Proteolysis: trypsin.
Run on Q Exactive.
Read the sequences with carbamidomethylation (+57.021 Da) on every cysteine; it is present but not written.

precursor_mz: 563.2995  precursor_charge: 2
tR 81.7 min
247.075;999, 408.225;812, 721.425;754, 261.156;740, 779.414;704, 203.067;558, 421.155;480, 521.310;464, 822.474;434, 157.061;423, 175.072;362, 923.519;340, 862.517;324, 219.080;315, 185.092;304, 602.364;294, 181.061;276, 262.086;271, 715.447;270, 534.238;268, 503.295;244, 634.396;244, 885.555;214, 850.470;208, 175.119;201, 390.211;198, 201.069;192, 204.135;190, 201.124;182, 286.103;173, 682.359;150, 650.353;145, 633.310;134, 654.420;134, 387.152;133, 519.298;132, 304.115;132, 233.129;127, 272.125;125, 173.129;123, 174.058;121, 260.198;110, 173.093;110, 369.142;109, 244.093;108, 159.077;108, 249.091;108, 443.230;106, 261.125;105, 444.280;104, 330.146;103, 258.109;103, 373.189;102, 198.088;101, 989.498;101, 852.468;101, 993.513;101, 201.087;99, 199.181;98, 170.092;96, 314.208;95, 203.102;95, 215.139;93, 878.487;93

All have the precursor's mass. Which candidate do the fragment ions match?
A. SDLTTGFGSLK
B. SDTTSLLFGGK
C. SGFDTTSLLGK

The answer is B, SDTTSLLFGGK.

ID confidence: 99%
Ions assigned: {"y2": 204.135, "y3": 261.156, "y4": 408.225, "y5": 521.310, "y6": 634.396, "y7": 721.425, "y8": 822.474, "y9": 923.519, "b2": 203.067, "b3": 304.115, "b3-H2O": 286.103, "b4-H2O": 387.152, "a2": 175.072, "int SLL": 314.208}